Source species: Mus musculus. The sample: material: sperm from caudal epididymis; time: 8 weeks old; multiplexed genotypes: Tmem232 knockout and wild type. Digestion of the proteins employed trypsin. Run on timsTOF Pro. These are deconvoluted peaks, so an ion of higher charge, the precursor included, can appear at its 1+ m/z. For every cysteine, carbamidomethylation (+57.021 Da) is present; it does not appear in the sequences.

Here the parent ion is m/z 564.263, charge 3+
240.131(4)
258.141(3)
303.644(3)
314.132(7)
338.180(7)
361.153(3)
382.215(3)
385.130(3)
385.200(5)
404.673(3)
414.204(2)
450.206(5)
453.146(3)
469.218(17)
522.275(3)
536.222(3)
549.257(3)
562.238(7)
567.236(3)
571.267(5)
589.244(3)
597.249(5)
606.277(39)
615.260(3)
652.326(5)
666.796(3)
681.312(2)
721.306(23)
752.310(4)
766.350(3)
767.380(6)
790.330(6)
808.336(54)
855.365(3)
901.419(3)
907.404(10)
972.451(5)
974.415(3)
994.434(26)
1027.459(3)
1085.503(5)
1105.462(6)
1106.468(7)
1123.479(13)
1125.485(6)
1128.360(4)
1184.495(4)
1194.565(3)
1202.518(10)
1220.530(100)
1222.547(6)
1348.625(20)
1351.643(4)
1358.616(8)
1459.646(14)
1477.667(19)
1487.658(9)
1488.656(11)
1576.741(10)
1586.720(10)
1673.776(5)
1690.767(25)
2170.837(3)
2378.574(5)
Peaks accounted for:
338.180	y2 +YR
469.218	y3 +M
606.277	y4 +H
303.644	y4^2
721.306	y5 +D
361.153	y5^2
808.336	y6 +S
404.673	y6^2
907.404	y7 +V
994.434	y8 +S
1123.479	y9 +E
562.238	y9^2
1220.530	y10 +P
1348.625	y11 +K
1477.667	y12 +E
1576.741	y13 +V
1085.503	b10
1222.547	b11 +H
589.244	y4-NH3
790.330	y6-H2O
1105.462	y9-H2O
1202.518	y10-H2O
1459.646	y12-H2O
1194.565	a11
1690.767	parent
314.132	int(PES)
615.260	int(PESVSD)
1106.468	y9-H2O+i
Leading candidate: NVEKPESVSDHMYR
Confidence: high
Modified residues: none
Share of listed intensity explained: 74%
Cleavages seen: 12 of 13
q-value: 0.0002
Organism: Mus musculus
Precursor neutral mass: 1689.767 Da
Residues the ladder does not order: Y13-R14